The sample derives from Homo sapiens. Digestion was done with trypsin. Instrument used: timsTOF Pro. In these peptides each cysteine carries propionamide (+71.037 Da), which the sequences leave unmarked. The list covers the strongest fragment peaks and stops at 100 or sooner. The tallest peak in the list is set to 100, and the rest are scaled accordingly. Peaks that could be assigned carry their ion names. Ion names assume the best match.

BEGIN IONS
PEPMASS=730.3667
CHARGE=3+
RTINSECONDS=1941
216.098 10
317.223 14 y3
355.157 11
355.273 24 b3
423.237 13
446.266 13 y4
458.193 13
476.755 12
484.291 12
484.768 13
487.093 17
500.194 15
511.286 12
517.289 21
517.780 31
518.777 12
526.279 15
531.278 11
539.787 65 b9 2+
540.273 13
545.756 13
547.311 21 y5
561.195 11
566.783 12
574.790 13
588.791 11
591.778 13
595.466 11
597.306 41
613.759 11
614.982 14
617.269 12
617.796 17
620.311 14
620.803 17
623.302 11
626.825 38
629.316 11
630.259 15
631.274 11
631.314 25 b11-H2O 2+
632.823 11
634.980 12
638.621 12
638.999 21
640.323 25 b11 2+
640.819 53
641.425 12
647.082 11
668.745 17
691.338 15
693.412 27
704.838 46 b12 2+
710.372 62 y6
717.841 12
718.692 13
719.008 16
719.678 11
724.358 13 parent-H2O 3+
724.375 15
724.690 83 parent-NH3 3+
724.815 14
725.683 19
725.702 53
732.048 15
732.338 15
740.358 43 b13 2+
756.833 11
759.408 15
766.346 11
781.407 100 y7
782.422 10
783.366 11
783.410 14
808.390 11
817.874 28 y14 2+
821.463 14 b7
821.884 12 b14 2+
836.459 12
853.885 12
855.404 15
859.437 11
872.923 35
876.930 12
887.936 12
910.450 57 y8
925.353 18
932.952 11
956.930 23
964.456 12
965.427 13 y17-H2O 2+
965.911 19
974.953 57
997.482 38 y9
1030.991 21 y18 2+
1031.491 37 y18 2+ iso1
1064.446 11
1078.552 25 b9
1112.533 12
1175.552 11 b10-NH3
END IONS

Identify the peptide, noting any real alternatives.
KLLEAHEEQNSEAYTEAVK (near certain, 99%)

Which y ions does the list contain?
y3, y4, y5, y6, y7, y8, y9, y14 and y18.